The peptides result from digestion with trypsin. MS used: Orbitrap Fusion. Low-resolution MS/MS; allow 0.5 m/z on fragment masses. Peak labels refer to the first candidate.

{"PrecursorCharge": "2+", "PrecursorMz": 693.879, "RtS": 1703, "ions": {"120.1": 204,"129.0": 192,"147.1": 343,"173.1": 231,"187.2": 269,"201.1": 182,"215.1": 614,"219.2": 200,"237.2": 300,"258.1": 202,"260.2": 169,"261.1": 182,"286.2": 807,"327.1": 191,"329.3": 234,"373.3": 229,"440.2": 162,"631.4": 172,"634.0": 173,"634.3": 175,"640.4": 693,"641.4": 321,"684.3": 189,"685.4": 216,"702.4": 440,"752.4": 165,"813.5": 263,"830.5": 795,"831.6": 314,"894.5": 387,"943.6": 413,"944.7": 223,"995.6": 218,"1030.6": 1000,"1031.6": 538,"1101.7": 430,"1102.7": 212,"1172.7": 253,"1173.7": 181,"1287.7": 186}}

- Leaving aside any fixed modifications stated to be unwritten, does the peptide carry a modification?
  No, nothing to report.

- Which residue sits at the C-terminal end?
  Lysine, K.

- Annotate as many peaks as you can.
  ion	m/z
y(1) +K	147.1
y(2) +L	260.2
y(3) +L	373.3
y(5) +EE	631.4
y(6) +A	702.4
y(7) +Q	830.5
y(8) +I	943.6
y(9) +S	1030.6
y(10) +A	1101.7
y(11) +A	1172.7
y(12) +D	1287.7
b(2) +VD	215.1
b(3) +A	286.2
y(1)-H2O	129.0
y(7)-NH3	813.5
a(2)	187.2
a(3)	258.1
a(4)	329.3
y(7)+i	831.6
y(8)+i	944.7
y(9)+i	1031.6
y(10)+i	1102.7
y(11)+i	1173.7

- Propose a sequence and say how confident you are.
  VDAASIQAEELLK
Confidence: confident

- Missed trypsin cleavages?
  Missed sites: 0.

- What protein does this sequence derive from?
  Leucine--tRNA ligase (leuS, A9A564), residues 796 to 808.

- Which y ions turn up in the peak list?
  y1, y2, y3, y5, y6, y7, y8, y9, y10, y11 and y12.

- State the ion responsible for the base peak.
  Identity of m/z 1030.6: y(9) - the last 9 residues (SIQAEELLK), charge 1+.